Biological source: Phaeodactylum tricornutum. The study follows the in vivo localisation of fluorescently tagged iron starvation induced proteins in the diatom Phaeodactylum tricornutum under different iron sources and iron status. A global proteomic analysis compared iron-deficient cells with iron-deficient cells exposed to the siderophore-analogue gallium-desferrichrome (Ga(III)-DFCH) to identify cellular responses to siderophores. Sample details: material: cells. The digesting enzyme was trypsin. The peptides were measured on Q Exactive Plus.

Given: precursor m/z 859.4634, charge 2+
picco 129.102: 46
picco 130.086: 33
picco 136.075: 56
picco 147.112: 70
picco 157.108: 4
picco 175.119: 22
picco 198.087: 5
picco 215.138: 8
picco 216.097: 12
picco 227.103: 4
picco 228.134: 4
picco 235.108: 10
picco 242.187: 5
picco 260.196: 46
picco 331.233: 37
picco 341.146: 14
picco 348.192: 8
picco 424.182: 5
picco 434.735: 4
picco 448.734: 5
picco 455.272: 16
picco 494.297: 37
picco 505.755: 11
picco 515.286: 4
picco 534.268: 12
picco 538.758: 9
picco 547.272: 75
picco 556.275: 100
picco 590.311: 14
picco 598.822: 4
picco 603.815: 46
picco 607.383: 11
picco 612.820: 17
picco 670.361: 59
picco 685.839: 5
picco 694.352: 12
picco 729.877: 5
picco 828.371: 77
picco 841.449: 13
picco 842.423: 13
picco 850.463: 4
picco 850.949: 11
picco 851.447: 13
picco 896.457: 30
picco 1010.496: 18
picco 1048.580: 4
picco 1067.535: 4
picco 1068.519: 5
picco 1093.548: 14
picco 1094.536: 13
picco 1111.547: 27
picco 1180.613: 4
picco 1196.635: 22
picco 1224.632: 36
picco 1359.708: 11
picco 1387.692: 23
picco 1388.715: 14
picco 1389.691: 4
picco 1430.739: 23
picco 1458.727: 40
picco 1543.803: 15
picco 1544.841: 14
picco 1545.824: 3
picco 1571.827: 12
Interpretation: RQAVTNPENTLYAIK
Certainty: 0.99
Also possible: n/a
Formula: C75H124N22O24; Explained intensity: 81%; Measured neutral mass: 1716.912 Da
Fragment annotation: 129.102 y1-H2O, 130.086 y1-NH3, 136.075 Imm-Y, 147.112 y1, 198.087 internal TN-H2O, 215.138 internal TL, 216.097 internal TN, 227.103 internal PE, 235.108 internal YA, 242.187 y2-H2O, 260.196 y2, 331.233 y3, 341.146 internal NPE, 348.192 internal LYA, 448.734 b8++, 455.272 b4, 494.297 y4, 505.755 b9++, 547.272 b10-H2O++, 556.275 b10++, 603.815 b11-H2O++, 607.383 y5, 612.820 b11++, 670.361 b6, 685.839 b12-NH3++, 694.352 b12++, 729.877 b13++, 850.463 prec-H2O++, 850.949 prec-NH3++, 851.447 prec-NH3++ 13C, 896.457 b8, 1010.496 b9, 1093.548 b10-H2O, 1111.547 b10, 1196.635 a11, 1224.632 b11, 1359.708 a12, 1387.692 b12, 1430.739 a13, 1458.727 b13, 1543.803 y14-H2O, 1571.827 b14